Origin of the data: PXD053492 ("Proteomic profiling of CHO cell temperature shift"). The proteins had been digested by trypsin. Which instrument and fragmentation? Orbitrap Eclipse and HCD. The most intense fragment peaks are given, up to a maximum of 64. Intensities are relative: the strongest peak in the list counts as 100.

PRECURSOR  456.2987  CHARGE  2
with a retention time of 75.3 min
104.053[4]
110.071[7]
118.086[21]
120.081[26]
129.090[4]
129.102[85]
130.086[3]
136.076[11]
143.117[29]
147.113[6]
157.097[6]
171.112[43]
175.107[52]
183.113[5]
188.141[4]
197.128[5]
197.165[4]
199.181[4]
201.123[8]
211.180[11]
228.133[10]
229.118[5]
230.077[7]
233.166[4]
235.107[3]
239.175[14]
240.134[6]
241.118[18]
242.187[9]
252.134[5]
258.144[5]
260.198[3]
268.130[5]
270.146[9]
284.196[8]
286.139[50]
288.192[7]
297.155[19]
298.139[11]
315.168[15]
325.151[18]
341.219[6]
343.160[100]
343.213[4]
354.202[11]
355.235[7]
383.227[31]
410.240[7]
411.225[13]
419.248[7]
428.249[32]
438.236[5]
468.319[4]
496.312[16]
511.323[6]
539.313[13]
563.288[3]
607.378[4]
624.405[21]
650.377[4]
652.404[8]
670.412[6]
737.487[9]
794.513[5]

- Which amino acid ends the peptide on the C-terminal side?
  Valine [V].

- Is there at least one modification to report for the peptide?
  Nope.

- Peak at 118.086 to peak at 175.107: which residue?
  The residue matching the gap of 57.021 is glycine (G), residue mass 57.021.

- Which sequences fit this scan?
  IKPTALIGV
Confidence: 98%
Alternative assignments: -

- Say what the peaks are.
  118.086 -> y1; 157.097 -> y2-H2O; 175.107 -> y2; 242.187 -> b2; 288.192 -> y3; 511.323 -> b5; 607.378 -> b6-NH3; 624.405 -> b6; 652.404 -> y7-H2O; 670.412 -> y7; 737.487 -> b7; 794.513 -> b8

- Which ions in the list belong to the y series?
  y1, y2, y3 and y7.

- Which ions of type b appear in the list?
  b2, b5, b6, b7 and b8.

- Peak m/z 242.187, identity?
  The signal at m/z 242.187 is annotated b2: the first 2 residues (IK), charge 1+.

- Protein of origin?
  Malic enzyme (A0A8C2QNI5), residues 371 to 379; number of other genes with the same peptide: 2.